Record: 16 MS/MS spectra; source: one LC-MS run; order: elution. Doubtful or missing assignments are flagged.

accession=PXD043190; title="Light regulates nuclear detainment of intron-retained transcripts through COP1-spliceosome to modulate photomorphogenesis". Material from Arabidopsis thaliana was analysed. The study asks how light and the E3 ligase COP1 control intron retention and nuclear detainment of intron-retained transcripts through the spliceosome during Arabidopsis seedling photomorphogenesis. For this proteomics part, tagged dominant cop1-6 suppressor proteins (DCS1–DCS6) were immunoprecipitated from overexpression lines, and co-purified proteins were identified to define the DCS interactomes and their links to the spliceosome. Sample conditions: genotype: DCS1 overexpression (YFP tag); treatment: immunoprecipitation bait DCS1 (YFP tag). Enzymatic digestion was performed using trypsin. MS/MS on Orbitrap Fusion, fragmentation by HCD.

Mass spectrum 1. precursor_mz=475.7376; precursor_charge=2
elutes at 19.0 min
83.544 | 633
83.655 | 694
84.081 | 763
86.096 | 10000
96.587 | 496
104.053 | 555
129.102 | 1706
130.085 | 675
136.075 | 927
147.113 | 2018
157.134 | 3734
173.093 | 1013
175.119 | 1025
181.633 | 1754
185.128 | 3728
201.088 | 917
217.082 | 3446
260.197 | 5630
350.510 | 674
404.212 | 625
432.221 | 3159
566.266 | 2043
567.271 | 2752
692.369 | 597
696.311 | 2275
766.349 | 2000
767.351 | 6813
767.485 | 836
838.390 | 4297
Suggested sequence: no reliable match
Measured neutral mass: 949.461 Da

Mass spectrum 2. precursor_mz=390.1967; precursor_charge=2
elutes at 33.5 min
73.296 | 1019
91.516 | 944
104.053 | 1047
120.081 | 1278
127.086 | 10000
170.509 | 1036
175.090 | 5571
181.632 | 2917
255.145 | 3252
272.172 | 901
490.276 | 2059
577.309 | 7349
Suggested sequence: AMSFAPR 85%; alternatively something else 15%
Elemental formula: C34H54N10O9S; Measured neutral mass: 778.379 Da
Assignments:
104.053: imm M
120.081: imm F
175.090: a2
255.145: y2-NH3
272.172: y2
490.276: y4
577.309: y5

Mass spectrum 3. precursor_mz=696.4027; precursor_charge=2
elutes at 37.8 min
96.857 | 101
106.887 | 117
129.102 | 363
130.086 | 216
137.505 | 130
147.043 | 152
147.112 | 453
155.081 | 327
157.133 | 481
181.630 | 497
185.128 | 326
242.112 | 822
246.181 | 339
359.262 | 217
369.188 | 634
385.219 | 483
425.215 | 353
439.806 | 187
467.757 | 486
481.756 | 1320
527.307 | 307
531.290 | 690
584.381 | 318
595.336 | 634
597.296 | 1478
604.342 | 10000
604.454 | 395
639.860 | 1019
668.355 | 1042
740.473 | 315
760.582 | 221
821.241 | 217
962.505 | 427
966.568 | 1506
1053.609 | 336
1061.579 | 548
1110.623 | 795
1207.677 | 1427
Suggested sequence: none found
Measured neutral mass: 1390.791 Da

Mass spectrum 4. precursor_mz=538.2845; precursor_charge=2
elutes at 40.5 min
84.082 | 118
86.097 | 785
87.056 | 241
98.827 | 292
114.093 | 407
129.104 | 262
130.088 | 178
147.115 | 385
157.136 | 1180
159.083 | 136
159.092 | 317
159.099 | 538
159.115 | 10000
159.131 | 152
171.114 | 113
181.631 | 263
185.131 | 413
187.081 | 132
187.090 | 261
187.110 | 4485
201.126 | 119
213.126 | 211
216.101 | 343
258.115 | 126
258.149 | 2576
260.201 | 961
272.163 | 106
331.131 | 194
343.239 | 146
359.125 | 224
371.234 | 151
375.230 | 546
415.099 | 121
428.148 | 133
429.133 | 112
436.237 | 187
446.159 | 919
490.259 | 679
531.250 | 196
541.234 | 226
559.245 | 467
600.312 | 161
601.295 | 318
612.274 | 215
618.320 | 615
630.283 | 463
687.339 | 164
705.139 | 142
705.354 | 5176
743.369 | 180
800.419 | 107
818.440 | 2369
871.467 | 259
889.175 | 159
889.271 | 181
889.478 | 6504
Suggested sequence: VSAVNESEIK 60%; alternatively something else 40%
Measured neutral mass: 1074.554 Da
Assignments:
84.082: imm K-NH3
86.097: imm L/I
87.056: imm N
129.104: y1-H2O
130.088: y1-NH3
147.115: y1
159.115: a2
171.114: AV internal
187.110: b2
258.149: b3
260.201: y2
331.131: NES internal
371.234: y3-H2O
436.237: y8-H2O^2+
600.312: b6
687.339: b7
800.419: y7-H2O
818.440: y7
871.467: y8-H2O
889.478: y8

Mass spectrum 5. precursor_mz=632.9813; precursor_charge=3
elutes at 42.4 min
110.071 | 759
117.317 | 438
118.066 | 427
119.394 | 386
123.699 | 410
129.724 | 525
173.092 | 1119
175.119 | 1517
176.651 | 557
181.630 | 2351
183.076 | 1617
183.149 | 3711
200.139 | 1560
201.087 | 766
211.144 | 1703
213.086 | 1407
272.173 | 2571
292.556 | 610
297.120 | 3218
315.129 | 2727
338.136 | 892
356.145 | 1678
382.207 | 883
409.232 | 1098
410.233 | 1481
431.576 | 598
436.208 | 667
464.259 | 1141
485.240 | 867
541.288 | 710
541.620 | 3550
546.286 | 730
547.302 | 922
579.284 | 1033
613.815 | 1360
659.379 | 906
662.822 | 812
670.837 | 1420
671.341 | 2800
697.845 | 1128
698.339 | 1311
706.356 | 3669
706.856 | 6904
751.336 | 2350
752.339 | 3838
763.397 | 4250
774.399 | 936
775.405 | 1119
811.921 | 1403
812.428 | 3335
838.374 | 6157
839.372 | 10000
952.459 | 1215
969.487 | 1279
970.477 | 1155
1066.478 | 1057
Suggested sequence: no confident match
Measured neutral mass: 1895.922 Da

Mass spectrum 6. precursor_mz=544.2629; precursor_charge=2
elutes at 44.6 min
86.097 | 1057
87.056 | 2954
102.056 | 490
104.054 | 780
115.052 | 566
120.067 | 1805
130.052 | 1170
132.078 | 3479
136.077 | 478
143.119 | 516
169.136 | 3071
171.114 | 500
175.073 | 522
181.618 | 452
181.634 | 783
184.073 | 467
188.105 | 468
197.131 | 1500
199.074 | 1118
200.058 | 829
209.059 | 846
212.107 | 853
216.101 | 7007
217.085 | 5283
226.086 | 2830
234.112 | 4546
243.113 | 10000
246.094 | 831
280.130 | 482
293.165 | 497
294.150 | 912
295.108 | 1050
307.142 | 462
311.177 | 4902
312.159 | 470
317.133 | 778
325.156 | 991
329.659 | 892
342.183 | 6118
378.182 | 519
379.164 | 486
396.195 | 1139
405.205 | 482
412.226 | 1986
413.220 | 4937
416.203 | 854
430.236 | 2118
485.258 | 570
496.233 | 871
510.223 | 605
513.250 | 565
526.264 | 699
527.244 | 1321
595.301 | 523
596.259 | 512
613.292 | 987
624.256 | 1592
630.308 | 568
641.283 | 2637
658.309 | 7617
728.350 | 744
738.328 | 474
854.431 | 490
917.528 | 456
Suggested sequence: none found
Measured neutral mass: 1086.511 Da

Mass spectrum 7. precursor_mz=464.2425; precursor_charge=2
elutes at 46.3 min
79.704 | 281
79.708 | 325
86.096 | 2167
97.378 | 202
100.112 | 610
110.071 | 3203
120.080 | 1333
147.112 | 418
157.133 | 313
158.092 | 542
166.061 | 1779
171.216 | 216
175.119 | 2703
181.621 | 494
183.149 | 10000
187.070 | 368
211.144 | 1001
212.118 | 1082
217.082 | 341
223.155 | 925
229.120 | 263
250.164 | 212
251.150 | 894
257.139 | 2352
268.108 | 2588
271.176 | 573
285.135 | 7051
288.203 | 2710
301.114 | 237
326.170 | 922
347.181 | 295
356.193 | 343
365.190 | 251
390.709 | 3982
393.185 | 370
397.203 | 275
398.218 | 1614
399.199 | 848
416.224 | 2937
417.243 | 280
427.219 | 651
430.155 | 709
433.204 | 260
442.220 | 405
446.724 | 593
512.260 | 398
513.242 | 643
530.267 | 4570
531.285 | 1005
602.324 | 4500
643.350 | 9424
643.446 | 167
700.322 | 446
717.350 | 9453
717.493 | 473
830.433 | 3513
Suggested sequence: no peptide assigned
Measured neutral mass: 926.470 Da

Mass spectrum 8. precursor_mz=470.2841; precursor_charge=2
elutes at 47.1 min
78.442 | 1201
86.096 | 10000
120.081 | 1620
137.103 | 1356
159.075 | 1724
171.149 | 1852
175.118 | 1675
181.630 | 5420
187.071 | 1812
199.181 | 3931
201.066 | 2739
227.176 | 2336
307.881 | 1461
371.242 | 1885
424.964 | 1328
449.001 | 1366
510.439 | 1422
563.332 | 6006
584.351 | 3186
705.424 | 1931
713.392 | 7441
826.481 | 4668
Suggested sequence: ILENVPVR 90%
Elemental formula: C42H74N12O12; Measured neutral mass: 938.554 Da
Assignments:
86.096: imm L/I
175.118: y1
199.181: a2
227.176: b2
371.242: y3
584.351: y5
713.392: y6
826.481: y7

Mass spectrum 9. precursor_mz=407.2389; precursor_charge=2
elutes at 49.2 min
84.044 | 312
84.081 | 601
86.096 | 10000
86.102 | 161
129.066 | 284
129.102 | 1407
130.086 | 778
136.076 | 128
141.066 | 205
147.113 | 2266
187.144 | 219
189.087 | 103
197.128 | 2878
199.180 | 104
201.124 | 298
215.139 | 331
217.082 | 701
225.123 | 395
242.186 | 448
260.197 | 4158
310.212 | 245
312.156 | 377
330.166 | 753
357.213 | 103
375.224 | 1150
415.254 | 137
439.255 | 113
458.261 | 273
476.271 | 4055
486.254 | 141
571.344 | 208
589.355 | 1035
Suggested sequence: (pyro)-QLISEIK 35%; alternatively (pyro)-QILSELK 35%; alternatively something else 30%
Measured neutral mass: 812.463 Da
Assignments (first sequence):
84.044: a1
84.081: imm K-NH3
86.096: imm L/I
129.102: y1-H2O
130.086: y1-NH3
147.113: y1
189.087: SE-CO internal
197.128: a2
201.124: IS internal
217.082: SE internal
225.123: b2
242.186: y2-H2O
260.197: y2
310.212: a3
312.156: ISE-H2O internal
330.166: ISE internal
458.261: y4-H2O
476.271: y4
571.344: y5-H2O
589.355: y5

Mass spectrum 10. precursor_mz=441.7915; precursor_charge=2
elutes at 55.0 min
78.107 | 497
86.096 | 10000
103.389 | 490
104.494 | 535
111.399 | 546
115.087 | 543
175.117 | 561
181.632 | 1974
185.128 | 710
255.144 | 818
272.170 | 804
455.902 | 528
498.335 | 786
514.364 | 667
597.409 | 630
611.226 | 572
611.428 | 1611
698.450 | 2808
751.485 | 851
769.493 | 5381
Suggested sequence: LALSLIPR 85%; alternatively something else 15%
Elemental formula: C41H75N11O10; Measured neutral mass: 881.568 Da
Assignments:
86.096: imm L/I
175.117: y1
185.128: b2
255.144: y2-NH3
272.170: y2
498.335: b5
698.450: y6
751.485: y7-H2O
769.493: y7

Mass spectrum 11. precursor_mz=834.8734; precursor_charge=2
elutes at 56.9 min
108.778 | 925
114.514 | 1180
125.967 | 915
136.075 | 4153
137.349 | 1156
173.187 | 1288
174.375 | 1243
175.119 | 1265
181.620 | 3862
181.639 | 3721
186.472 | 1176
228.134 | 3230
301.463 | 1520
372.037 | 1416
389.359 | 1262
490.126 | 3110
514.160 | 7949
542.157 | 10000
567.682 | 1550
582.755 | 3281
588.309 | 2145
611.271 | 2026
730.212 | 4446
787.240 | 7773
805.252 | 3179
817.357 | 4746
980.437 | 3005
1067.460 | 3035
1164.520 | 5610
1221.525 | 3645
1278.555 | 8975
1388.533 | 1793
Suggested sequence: not identified
Measured neutral mass: 1667.732 Da

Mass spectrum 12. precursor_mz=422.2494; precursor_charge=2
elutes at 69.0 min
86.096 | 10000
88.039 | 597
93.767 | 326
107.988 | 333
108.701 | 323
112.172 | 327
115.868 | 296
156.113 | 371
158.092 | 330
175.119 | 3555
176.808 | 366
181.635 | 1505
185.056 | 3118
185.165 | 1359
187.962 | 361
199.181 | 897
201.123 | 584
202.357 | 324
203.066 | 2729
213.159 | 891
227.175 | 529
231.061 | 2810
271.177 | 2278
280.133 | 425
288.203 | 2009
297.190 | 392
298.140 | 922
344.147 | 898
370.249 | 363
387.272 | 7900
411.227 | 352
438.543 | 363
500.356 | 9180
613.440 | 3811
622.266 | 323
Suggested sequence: DDLLVIR 85%; alternatively something else 15%
Elemental formula: C37H66N10O12; Measured neutral mass: 842.484 Da
Assignments:
86.096: imm L/I
88.039: a1
158.092: y1-NH3
175.119: y1
185.165: LV-CO internal
199.181: LL-CO internal
203.066: a2
213.159: LV internal
227.175: LL internal
231.061: b2
271.177: y2-NH3
288.203: y2
344.147: b3
370.249: y3-NH3
387.272: y3
500.356: y4
613.440: y5

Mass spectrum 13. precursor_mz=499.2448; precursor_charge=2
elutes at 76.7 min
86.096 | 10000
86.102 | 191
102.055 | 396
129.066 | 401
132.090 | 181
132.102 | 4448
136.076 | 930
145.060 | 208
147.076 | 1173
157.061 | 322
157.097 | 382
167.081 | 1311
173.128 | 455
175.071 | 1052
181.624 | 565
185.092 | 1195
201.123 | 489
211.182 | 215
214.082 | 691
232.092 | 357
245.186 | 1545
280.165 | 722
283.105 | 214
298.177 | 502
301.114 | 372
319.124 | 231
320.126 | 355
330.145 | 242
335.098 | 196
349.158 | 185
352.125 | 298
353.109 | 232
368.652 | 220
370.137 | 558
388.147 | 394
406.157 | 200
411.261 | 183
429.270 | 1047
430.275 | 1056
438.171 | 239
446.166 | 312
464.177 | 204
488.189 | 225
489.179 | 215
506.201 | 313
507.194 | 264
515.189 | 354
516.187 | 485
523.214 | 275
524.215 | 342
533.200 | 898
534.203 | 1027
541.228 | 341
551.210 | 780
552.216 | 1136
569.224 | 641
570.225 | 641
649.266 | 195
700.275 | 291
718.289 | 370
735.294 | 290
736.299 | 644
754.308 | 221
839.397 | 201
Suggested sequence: none found
Measured neutral mass: 996.475 Da

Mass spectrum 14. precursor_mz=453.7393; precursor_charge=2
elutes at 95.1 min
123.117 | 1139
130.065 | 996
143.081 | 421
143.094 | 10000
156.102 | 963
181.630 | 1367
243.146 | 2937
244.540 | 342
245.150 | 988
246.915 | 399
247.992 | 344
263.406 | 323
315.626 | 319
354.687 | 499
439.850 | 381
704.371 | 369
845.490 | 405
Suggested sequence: unassigned
Measured neutral mass: 905.464 Da

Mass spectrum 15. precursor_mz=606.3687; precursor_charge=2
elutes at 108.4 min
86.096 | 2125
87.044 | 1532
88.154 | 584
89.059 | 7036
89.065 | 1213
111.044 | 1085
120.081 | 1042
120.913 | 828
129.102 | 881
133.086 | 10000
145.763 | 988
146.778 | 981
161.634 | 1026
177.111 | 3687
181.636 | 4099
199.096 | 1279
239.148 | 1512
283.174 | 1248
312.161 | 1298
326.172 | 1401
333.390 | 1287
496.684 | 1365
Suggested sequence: not identified
Measured neutral mass: 1210.723 Da

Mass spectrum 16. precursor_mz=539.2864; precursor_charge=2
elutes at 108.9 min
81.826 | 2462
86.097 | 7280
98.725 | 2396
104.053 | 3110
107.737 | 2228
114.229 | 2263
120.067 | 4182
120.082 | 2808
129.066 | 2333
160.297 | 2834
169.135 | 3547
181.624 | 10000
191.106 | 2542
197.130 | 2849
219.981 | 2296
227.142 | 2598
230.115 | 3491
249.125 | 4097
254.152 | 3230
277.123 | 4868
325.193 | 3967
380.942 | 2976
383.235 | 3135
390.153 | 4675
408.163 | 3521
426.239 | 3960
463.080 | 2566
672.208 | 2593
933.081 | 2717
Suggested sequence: none found
Measured neutral mass: 1076.558 Da